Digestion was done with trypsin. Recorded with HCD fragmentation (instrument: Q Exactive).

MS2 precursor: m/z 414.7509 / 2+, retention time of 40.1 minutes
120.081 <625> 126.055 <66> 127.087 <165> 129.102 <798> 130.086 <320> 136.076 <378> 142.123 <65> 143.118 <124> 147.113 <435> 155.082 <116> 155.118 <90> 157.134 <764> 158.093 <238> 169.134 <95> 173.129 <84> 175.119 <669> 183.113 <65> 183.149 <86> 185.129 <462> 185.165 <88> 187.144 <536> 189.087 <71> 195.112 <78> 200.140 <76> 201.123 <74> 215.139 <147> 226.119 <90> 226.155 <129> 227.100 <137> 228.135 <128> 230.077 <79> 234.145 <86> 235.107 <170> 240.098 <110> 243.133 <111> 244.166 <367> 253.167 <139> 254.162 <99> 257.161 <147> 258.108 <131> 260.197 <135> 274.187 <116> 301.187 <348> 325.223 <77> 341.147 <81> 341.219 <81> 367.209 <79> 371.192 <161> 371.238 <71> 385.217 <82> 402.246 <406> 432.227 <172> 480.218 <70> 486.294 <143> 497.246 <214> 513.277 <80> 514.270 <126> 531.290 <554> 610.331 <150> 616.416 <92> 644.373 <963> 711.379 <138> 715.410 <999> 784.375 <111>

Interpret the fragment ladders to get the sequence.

The precursor sits at m/z 414.7509 with charge 2+, so the neutral mass is 827.487 Da.

Series: y; read from: C-terminus; start: water plus a proton (19.018):
y1 175.119: +156.101 = R
y2 274.187: +99.068 = V
y3 402.246: +128.059 = Q
y4 531.290: +129.044 = E
y5 644.373: +113.083 = L/I
y6 715.410: +71.037 = A
From the last y ion to the intact peptide (MH+): 113.08 = L/I

Match = IALEQVR, mass (calc.) = 827.487 Da. The masses do not tell L from I, so that choice is not read from the ladders.

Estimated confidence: 0.99
Assignments: a2 157.134, y1-NH3 158.093, y1 175.119, b2 185.129, y2-NH3 257.161, y2 274.187, internal LEQ 371.192, y3-NH3 385.217, y3 402.246, y4-H2O 513.277, y4 531.290, y5 644.373, y6 715.410